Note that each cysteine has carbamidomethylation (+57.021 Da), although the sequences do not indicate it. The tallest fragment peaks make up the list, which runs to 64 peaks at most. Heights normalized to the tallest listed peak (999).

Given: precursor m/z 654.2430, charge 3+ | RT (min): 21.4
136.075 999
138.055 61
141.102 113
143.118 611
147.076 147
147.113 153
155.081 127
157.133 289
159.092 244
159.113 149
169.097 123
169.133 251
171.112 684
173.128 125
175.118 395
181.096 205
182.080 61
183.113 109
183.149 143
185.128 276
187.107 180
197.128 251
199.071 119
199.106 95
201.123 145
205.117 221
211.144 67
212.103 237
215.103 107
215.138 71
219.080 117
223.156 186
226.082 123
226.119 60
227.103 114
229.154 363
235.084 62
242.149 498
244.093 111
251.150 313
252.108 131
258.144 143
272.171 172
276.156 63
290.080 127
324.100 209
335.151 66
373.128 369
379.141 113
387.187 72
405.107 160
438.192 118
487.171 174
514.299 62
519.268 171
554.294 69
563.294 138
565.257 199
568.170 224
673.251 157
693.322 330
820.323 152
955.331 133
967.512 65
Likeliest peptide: YCEDVNECAFWNHGC
Confidence in the match: highly likely, 90%
Mods: only the fixed ones | Explained intensity: 23% | Bonds covered: 6 of 14 | Protein match: Pro-epidermal growth factor (EGF, P01133) | Location: 353-367 | Termini: one end was not made by the enzyme | Residues whose order the peaks leave open: Y1-C2, E3-D4, V5-A9, H13-C15
Assigned peaks: {"Y immonium": 136.075, "W immonium": 159.092, "b2": 324.100, "y3": 373.128, "internal CAF": 379.141, "internal CED": 405.107, "y4": 487.171, "b4": 568.170, "y5": 673.251, "y6": 820.323}

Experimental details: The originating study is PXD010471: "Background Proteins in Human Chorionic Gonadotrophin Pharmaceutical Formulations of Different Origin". Species: Homo sapiens. Proteolytic enzyme: trypsin. Instrument used: Q Exactive. Fragmentation used: HCD.